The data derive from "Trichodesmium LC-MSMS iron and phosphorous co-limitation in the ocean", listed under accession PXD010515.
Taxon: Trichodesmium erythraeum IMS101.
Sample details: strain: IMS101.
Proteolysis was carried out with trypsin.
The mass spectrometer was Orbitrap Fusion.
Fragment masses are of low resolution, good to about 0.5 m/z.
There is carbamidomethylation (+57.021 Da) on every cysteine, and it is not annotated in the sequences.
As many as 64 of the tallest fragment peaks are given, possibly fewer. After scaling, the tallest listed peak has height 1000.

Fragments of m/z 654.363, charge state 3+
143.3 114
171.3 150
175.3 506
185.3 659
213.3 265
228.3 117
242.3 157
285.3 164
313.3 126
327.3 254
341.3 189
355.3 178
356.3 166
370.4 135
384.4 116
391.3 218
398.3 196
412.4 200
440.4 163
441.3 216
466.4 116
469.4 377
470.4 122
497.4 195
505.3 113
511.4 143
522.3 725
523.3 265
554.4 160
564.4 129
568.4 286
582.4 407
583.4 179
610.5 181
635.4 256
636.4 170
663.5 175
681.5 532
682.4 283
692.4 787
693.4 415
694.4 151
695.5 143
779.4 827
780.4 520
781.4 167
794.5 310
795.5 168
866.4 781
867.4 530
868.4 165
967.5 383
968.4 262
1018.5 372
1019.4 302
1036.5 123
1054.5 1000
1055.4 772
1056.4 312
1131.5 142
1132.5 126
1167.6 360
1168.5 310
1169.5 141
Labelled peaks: 175.3 [y1], 391.3 [y3], 522.3 [y4], 635.4 [y5], 692.4 [y6], 779.4 [y7], 866.4 [y8], 967.5 [y9], 1054.5 [y10], 1167.6 [y11], 213.3 [b2], 327.3 [b4], 440.4 [b5], 497.4 [b6], 610.5 [b7], 681.5 [b8], 794.5 [b9], 505.3 [y4-NH3], 1036.5 [y10-H2O], 663.5 [b8-H2O], 185.3 [a2], 242.3 [a3], 523.3 [y4 iso1], 682.4 [b8 iso1], 693.4 [y6 iso1], 780.4 [y7 iso1], 795.5 [b9 iso1], 867.4 [y8 iso1], 968.4 [y9 iso1], 1055.4 [y10 iso1], 1168.5 [y11 iso1]
Peptide call: VLGGIGIAIISTSSGIMTDR
P(correct): 99%
PTMs: none
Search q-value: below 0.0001
From protein: Small ribosomal subunit protein uS8 (rpsH, Q110C0)
Species: Trichodesmium erythraeum